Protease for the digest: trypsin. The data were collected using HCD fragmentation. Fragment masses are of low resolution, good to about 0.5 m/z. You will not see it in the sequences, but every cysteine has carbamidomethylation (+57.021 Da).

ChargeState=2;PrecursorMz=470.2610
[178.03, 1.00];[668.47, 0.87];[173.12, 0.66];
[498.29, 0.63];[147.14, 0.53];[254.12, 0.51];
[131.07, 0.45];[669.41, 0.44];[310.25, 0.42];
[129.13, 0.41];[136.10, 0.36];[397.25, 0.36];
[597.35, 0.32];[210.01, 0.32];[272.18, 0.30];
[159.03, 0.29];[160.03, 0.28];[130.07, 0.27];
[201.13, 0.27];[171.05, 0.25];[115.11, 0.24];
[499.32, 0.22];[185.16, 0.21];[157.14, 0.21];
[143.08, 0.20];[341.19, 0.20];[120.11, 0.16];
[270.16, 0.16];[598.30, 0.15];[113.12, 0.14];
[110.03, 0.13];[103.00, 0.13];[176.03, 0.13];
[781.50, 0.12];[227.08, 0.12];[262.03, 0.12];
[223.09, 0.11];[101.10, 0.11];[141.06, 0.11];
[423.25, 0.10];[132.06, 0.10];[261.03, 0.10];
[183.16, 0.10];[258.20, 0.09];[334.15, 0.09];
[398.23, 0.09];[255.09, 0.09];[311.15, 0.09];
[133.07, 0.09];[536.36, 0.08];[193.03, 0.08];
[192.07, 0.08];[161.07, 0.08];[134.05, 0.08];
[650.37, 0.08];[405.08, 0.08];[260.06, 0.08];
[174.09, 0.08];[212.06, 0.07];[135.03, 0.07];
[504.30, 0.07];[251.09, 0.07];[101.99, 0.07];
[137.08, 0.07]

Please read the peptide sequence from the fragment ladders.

Given a precursor m/z of 470.2610 and a charge of 2+, the neutral mass equals 938.507 Da.

With water plus a proton (19.018) as the starting point, the y ladder from the C-terminus reads:
y1 147.14: +128.12 = K/Q
y2 310.25: +163.11 = Y
y3 397.25: +87.00 = S
y4 498.29: +101.04 = T
y5 597.35: +99.06 = V
y6 668.47: +71.12 = A
y7 781.50: +113.03 = L/I
Whole peptide (MH+) minus the last y ion: 158.01 = maybe A + S, or G + T; order not shown

b series | from N-terminus | start H+ (1.007):
b2 159.03: +158.02 = maybe A + S, or G + T; order not shown
b3 272.18: +113.15 = L/I

From these steps alone: (158.02 Da)LAVTSY(K/Q). L = Leu or Ile.

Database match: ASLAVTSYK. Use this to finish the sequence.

158.02 Da is AS, whose residues add up to 158.069.
Total: 938.507 Da calculated, 938.507 Da from the precursor.

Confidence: firm, 99%
Peak assignments:
y1	147.14
y2	310.25
y3	397.25
y4	498.29
y5	597.35
y6	668.47
y7	781.50
b2	159.03
b3	272.18
y1-H2O	129.13
y6-H2O	650.37
b2-H2O	141.06
b3-H2O	254.12
a2	131.07
imm. Y	136.10
y3 isotope	398.23
y4 isotope	499.32
y5 isotope	598.30
y6 isotope	669.41